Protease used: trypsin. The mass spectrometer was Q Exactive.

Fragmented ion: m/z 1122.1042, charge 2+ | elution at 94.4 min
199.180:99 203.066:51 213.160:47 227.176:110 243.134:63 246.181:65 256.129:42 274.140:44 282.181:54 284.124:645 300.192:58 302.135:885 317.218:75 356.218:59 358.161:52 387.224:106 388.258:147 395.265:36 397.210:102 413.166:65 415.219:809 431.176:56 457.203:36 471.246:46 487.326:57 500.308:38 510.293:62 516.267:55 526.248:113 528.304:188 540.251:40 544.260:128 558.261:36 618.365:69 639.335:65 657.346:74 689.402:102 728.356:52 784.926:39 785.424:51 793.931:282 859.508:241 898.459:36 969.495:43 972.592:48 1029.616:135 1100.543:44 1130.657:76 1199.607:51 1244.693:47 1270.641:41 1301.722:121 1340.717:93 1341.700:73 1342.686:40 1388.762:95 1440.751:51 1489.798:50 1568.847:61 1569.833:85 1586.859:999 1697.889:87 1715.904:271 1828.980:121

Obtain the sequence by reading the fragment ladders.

Neutral precursor mass: 2242.194 Da, from m/z 1122.1042 at charge 2+.

y series, C-terminal end first, starting from the mass of water plus a proton (19.018):
y2 246.181: +227.163 = a gap consistent with K + V
y3 317.218: +71.037 = A
y4 388.258: +71.040 = A
y5 487.326: +99.068 = V
y6 618.365: +131.039 = M
y7 689.402: +71.037 = A
y9 859.508: +170.106 = a gap consistent with A + V, or G + L/I
y10 972.592: +113.084 = L/I
y11 1029.616: +57.024 = G
y12 1130.657: +101.041 = T
y13 1244.693: +114.036 = N
y14 1301.722: +57.029 = G
y15 1388.762: +87.040 = S
y16 1489.798: +101.036 = T
y17 1586.859: +97.061 = P
y18 1715.904: +129.045 = E
y19 1828.980: +113.076 = L/I
Remainder from the last y ion to MH+: 414.22 = residues left unassigned

b-ion ladder, read starting at the N-terminus, from a single proton (1.007):
b2 203.066: +202.059 = a gap consistent with A + M, or D + S
b3 302.135: +99.069 = V
b4 415.219: +113.084 = L/I
b5 528.304: +113.085 = L/I
b6 657.346: +129.042 = E

So far the sequence reads [202.059 Da]VLLEPTSGNTGL[170.106 Da]AMVAA[227.163 Da], with masses in place of the unread parts. Leu and Ile weigh the same, so both are written L.

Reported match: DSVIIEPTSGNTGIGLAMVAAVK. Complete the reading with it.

DS accounts for the 202.059 gap (calc. 202.059).
GL accounts for the 170.106 gap (calc. 170.106).
VK accounts for the 227.163 gap (calc. 227.163).
Its calculated mass is 2242.188 Da, and the precursor gives 2242.194.

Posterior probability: 0.99
Explained peaks: 199.180 int II-CO, 203.066 b2, 213.160 int VI, 227.176 int II, 243.134 int IE, 246.181 y2, 274.140 a3, 284.124 b3-H2O, 300.192 y3-NH3, 302.135 b3, 317.218 y3, 356.218 int IIE, 387.224 a4, 388.258 y4, 397.210 b4-H2O, 415.219 b4, 457.203 int PTSGN, 487.326 y5, 500.308 a5, 510.293 b5-H2O, 528.304 b5, 618.365 y6, 639.335 b6-H2O, 657.346 b6, 689.402 y7, 784.926 y17-H2O(2+), 785.424 y17-NH3(2+), 793.931 y17(2+), 859.508 y9, 972.592 y10, 1029.616 y11, 1130.657 y12, 1244.693 y13, 1301.722 y14, 1388.762 y15, 1489.798 y16, 1568.847 y17-H2O, 1569.833 y17-NH3, 1586.859 y17, 1697.889 y18-H2O, 1715.904 y18, 1828.980 y19